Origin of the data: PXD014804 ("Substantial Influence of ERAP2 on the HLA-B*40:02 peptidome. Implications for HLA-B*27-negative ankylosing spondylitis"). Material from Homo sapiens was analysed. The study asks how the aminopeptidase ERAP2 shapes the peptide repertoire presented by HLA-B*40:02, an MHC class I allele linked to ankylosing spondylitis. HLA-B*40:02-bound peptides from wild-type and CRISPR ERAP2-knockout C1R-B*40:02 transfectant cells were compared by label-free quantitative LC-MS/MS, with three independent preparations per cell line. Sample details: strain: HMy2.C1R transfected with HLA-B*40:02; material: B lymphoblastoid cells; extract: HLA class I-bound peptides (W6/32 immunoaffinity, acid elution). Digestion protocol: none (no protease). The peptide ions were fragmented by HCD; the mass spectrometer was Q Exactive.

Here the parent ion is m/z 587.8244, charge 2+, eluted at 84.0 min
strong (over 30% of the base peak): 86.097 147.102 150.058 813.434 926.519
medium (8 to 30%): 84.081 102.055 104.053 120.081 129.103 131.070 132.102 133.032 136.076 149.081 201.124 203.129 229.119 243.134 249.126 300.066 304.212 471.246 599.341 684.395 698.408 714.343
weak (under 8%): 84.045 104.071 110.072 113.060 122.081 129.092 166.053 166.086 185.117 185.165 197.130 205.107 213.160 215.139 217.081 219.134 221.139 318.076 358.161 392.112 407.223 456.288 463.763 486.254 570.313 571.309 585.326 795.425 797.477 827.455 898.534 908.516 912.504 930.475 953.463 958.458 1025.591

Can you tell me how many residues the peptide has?
Its length is 10 residues.

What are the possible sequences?
VEVKDIELVM
Certainty: firm
Other possibilities: none close

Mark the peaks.
immonium L/I 86.097, y1 150.058, b8 926.519, b7 813.434, y2 249.126, b2 229.119, a2 201.124, immonium M 104.053, immonium K-NH3 84.081, int IE 243.134, immonium E 102.055, b6 684.395, int DIEL 471.246, b7(2+) 407.223, b9 1025.591, b5 571.309, int IE-CO 215.139, b7-H2O 795.425, immonium E-H2O 84.045, int DIE 358.161, b8-H2O 908.516, int LV 213.160, b8(2+) 463.763, int LV-CO 185.165, int KDIE 486.254, b4 456.288

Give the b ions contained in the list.
b2, b4, b5, b6, b7, b8 and b9.

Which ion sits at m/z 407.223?
m/z 407.223 represents b7(2+), namely the first 7 residues (VEVKDIE), charge 2+.